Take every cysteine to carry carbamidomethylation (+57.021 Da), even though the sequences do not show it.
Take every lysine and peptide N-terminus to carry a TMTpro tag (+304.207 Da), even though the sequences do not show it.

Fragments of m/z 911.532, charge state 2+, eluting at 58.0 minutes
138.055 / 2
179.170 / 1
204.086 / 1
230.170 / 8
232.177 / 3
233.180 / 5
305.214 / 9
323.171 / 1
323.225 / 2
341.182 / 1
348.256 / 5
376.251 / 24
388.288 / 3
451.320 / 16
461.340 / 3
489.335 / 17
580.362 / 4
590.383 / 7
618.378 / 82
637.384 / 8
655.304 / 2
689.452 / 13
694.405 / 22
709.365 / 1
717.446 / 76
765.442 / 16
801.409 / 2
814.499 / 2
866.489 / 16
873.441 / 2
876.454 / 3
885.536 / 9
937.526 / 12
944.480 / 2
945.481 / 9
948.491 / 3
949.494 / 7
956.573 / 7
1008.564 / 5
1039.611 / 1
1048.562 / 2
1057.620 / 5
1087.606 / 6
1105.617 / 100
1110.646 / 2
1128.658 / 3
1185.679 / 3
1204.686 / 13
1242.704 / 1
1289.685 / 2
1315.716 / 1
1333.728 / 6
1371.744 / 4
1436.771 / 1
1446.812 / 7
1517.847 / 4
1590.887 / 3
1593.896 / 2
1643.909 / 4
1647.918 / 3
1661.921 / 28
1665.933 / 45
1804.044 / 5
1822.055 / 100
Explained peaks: y1 at 451.32, y2 at 580.36, y3 at 637.38, y4 at 694.41, y5 at 765.44, y6 at 866.49, y7 at 937.53, y8 at 1008.56, y9 at 1105.62, y10 at 1204.69, y11 at 1333.73, y12 at 1446.81, b1 at 376.25, b2 at 489.34, b3 at 618.38, b4 at 717.45, b5 at 814.50, b6 at 885.54, b7 at 956.57, b8 at 1057.62, b9 at 1128.66, b10 at 1185.68, b11 at 1242.70, b12 at 1371.74, y9-H2O at 1087.61, y11-H2O at 1315.72, b8-H2O at 1039.61, b9-H2O at 1110.65, a1 at 348.26, a2 at 461.34, a3 at 590.38, a4 at 689.45, prec at 1822.06, PAAT internal at 341.18, intact tag at 305.21
Best match: ALEVPAATAGGEK
Confidence: 99%
PTMs: only the fixed ones
Calculated mass: 1821.0493 Da
From protein: Lethal(2) giant larvae protein homolog 1 (Llgl1, Q8K4K5)
Location: 755-767

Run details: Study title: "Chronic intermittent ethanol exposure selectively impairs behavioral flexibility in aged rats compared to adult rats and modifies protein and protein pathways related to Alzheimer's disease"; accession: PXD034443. Sampled organism(s): Rattus norvegicus. The sample: material: hippocampus; time: aged (70 weeks old at start); tmt mix: ethanol gavage and water gavage rats; fraction: 1. Peptides were produced with trypsin as the protease. For these measurements the instrument was Q Exactive HF.